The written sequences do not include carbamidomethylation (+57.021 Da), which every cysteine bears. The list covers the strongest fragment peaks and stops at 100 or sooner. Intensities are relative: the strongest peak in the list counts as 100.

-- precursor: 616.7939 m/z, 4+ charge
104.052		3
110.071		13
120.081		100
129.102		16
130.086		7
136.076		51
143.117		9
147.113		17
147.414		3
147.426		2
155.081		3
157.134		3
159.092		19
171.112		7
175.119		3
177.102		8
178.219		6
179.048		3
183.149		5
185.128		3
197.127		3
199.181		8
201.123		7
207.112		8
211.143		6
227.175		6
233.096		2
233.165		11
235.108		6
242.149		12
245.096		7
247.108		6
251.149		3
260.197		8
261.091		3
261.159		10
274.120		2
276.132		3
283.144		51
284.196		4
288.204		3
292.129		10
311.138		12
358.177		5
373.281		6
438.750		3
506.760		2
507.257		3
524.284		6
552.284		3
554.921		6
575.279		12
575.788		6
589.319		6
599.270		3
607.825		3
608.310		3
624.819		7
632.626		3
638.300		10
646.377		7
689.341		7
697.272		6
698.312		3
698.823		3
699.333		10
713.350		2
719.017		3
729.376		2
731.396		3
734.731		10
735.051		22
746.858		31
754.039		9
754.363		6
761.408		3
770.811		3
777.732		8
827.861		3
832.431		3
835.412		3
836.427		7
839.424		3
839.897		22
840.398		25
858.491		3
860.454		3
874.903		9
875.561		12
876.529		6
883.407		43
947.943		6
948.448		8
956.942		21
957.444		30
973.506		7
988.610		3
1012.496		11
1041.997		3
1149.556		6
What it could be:
1. FYAGLFSWDEVHHNDASDLLK, firm, 99%
Modifications: none; Monoisotopic mass: 2463.1495 Da; Explained intensity: 71%; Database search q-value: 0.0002; Observed mass: 2463.146 Da; Termini: one end was not made by the enzyme
Peak identities: immonium F = 120.081, immonium Y = 136.076, a2 = 283.144, y15++ = 883.407, y13++ = 746.858, y16++ iso1 = 957.444, y14++ iso1 = 840.398, y14++ = 839.897, y16++ = 956.942, immonium W = 159.092, y1 = 147.113, y1-H2O = 129.102, immonium H = 110.071, int. AGL = 242.149, y10++ = 575.279, b2 = 311.138, y9 = 1012.496, int. LF-CO = 233.165, int. YAG = 292.129, int. LF = 261.159, y16+++ = 638.300, int. GL-CO = 143.117, y15-NH3++ = 874.903, int. YA-CO = 207.112, y2 = 260.197, int. LL-CO = 199.181, y16-NH3++ = 948.448, y6 = 646.377, y12++ = 689.341, y1-NH3 = 130.086, y11++ = 624.819, int. GL = 171.112, a5 = 524.284, int. YA = 235.108, y10++ iso1 = 575.788, y3 = 373.281, int. LL = 227.175, y10 = 1149.556, y16-H2O++ = 947.943, y7 = 761.408, b5 = 552.284, y18++ = 1041.997, y9++ = 506.760, int. SW = 274.120

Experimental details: Experimental condition: run type: standard; material: synthetic tryptic peptide pool. Tandem mass spectra were obtained on Orbitrap Fusion ETD by means of HCD fragmentation. Origin: chemical peptide synthesis.